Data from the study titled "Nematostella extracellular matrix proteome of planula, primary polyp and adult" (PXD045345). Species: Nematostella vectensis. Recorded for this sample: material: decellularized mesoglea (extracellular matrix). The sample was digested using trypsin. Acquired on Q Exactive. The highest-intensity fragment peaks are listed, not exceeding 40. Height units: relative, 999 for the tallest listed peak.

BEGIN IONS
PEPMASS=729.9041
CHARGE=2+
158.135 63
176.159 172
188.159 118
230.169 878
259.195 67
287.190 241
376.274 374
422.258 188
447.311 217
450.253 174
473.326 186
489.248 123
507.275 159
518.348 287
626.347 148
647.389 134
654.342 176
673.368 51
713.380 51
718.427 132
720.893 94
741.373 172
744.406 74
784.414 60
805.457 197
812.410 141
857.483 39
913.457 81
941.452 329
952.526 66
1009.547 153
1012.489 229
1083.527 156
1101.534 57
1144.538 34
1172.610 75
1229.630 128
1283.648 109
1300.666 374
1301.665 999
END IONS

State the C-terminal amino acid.
That is lysine (K).

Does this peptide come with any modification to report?
Yes, this peptide has a TMT 6/10/11-plex tag on the N-terminus and a TMT 6/10/11-plex tag on K10.

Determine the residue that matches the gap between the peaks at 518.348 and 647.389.
The two peaks differ by 129.041; this matches glutamate (E), residue mass 129.043.

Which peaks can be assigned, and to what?
376.274 [y1] | 447.311 [y2] | 518.348 [y3] | 647.389 [y4] | 718.427 [y5] | 805.457 [y6] | 952.526 [y7] | 1009.547 [y8] | 1172.610 [y9] | 287.190 [b1] | 450.253 [b2] | 507.275 [b3] | 654.342 [b4] | 741.373 [b5] | 812.410 [b6] | 941.452 [b7] | 1012.489 [b8] | 1083.527 [b9] | 259.195 [a1] | 422.258 [a2] | 626.347 [a4] | 713.380 [a5] | 784.414 [a6] | 913.457 [a7] | 720.893 [prec-H2O²⁺] | 230.169 [cleaved tag]

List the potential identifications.
1) (tmt)-GYGFSAEAAK(tmt) - very high